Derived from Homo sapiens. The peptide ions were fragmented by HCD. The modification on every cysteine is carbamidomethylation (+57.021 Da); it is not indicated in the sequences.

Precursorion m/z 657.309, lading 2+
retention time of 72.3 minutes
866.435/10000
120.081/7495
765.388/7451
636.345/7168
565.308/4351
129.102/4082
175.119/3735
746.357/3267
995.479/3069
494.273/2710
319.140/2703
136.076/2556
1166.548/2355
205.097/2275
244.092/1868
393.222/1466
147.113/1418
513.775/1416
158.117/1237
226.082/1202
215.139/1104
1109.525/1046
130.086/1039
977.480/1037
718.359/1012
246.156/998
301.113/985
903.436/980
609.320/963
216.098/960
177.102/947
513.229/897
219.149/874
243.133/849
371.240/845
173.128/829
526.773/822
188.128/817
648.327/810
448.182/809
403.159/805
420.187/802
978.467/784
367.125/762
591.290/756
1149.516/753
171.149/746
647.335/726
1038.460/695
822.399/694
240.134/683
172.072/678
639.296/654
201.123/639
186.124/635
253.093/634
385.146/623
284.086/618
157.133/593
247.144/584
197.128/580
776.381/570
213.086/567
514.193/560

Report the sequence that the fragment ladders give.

With a charge of 2+, the precursor at m/z 657.309 amounts to 1312.603 Da as a neutral molecule.

y series, C-terminal residue first, counted from water plus a proton (19.018):
y1 175.119: +156.101 = R
y2 246.156: +71.037 = A
y3 393.222: +147.066 = F
y4 494.273: +101.051 = T
y5 565.308: +71.035 = A
y6 636.345: +71.037 = A
y7 765.388: +129.043 = E
y8 866.435: +101.047 = T
y9 995.479: +129.044 = E
y10 1109.525: +114.046 = N
y11 1166.548: +57.023 = G
Difference between MH+ and the last y ion: 147.06 = F

b series, N-terminal end first, starting from the mass of a proton (1.007):
b2 205.097: +204.090 = a gap consistent with F + G
b3 319.140: +114.043 = N
b4 448.182: +129.042 = E

Answer: the peptide is FGNETEAATFAR, with calculated mass 1312.605 Da.

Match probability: 0.99
Ions assigned: 120.081 [immonium F]; 172.072 [int(GN)]; 175.119 [y1]; 177.102 [a2]; 205.097 [b2]; 216.098 [int(NE-CO)]; 226.082 [int(NE-H2O)]; 244.092 [int(NE)]; 246.156 [y2]; 301.113 [int(GNE)]; 319.140 [b3]; 393.222 [y3]; 420.187 [a4]; 448.182 [b4]; 494.273 [y4]; 565.308 [y5]; 636.345 [y6]; 765.388 [y7]; 866.435 [y8]; 995.479 [y9]; 1109.525 [y10]; 1149.516 [y11-NH3]; 1166.548 [y11]